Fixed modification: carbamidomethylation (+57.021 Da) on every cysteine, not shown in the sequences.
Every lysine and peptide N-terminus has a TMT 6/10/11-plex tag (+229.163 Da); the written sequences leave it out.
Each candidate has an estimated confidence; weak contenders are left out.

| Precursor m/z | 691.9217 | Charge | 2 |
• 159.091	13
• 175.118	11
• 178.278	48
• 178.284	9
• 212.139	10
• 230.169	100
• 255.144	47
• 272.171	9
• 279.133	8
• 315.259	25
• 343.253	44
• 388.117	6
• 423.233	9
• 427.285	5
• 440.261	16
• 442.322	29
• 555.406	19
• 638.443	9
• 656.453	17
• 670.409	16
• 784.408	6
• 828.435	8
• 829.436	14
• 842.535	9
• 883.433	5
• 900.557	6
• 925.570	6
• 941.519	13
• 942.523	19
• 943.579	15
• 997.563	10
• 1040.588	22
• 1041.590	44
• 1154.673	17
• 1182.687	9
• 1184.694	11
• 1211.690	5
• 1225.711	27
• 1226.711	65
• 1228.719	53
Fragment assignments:
175.12: y1 +R
272.17: y2 +P
440.26: y4 +PA
828.44: y7 +TWT
941.52: y8 +I
1040.59: y9 +V
343.25: b1 +I
442.32: b2 +V
555.41: b3 +I
656.45: b4 +T
842.54: b5 +W
943.58: b6 +T
255.14: y2-NH3
423.23: y4-NH3
638.44: b4-H2O
925.57: b6-H2O
315.26: a1
159.09: W immonium
230.17: tag ion
Call: IVITWTPAPR
Match confidence: very strong, 99%
PTMs: only the fixed ones; Chemical formula: C63[13C]4H108N15[15N]O15; Calculated monoisotopic mass: 1381.8285 Da; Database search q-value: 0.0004; Protein: Fibronectin (FN1, Q28275); Observed mass: 1381.829 Da; Order not shown by the fragments: P7-A8

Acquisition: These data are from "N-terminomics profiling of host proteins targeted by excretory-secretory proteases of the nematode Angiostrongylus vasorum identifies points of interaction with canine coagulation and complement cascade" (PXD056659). The study's record names Canis lupus familiaris and Angiostrongylus vasorum. Experimental condition: material: plasma (citrate); health: healthy; tmt channels: Angiostrongylus vasorum ESP-treated and PBS control, 5 dogs each; extract: post-polymer N-terminal peptides (TAILS). Enzyme used for proteolysis: trypsin. Fragmentation by HCD; spectra measured on Orbitrap Fusion Lumos.